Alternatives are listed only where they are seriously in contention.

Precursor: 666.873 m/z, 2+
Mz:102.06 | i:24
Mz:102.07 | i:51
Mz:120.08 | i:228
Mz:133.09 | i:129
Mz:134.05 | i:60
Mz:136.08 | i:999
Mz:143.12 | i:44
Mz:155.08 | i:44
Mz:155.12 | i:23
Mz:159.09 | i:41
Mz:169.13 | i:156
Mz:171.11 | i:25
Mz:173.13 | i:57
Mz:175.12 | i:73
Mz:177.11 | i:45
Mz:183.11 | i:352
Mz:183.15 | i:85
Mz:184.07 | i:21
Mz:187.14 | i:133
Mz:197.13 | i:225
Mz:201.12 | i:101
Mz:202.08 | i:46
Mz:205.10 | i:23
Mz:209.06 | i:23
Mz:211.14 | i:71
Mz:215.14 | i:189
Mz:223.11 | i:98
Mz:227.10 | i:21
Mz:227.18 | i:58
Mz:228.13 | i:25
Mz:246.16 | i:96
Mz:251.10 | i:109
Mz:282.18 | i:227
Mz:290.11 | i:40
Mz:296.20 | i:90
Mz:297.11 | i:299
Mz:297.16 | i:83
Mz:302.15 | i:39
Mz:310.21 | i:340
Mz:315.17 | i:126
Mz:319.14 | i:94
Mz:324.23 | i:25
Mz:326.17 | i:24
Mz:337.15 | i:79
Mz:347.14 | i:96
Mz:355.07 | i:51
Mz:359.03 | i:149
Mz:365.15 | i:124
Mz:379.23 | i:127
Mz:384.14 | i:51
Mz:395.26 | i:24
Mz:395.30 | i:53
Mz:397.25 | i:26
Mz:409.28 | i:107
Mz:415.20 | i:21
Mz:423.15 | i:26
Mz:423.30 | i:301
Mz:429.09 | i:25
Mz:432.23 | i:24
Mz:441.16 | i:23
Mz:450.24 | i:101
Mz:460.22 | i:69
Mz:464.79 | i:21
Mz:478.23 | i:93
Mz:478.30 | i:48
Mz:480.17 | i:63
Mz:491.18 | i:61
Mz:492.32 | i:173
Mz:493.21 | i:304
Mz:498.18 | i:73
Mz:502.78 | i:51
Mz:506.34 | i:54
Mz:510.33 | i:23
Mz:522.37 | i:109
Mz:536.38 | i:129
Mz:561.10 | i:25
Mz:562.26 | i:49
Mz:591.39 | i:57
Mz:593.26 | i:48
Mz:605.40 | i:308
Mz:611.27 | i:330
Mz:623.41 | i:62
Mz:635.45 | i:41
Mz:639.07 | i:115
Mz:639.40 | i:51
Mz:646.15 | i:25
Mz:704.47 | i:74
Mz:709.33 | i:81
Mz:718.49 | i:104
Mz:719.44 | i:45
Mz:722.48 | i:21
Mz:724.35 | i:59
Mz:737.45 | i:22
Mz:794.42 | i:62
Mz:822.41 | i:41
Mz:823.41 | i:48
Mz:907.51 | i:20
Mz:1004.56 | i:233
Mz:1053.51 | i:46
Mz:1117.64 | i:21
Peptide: VTVPVLLLGGSYD
How sure: secure
Competing matches: none
Elemental formula: C62H101N13O19
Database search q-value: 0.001
Source protein: Slr1506 protein (slr1506, P73946)
Protein positions: 465-477
Species: Synechocystis sp.
Neutral mass: 1331.731 Da
Cleavage: one end was not made by the enzyme
Marked peaks: 136.08 imm Y; 183.11 b(2)-18; 310.21 int PVL; 611.27 y(6); 423.30 int PVLL; 297.11 y(2); 282.18 b(3)-18; 536.38 int PVLLL; 379.23 b(4)-18; 315.17 int LGGS; 365.15 int GGSY; 409.28 int VPVL; 201.12 b(2); 296.20 int VPV; 704.47 b(7)-18; 498.18 y(5); 480.17 y(5)-18; 134.05 y(1); 724.35 y(7); 591.39 b(6)-18; 173.13 a(2); 384.14 y(3); 478.30 b(5)-18; 593.26 y(6)-18; 202.08 int GGS; 397.25 b(4); 423.15 y(4)-18; 228.13 int LGG; 441.16 y(4); 184.07 int GGS-18; 722.48 b(7)

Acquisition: Sample source (organism): Synechocystis sp. PCC 6803 substr. GT-I. Conditions of this sample: strain: PCC 6803 substrain GT-I; material: cells; medium: BG-11; setting: turbidostat photobioreactor, artificial day-night light regime, 7% CO2. Proteins were cut into peptides with trypsin. The spectra come from Q Exactive HF, and fragmentation was by HCD.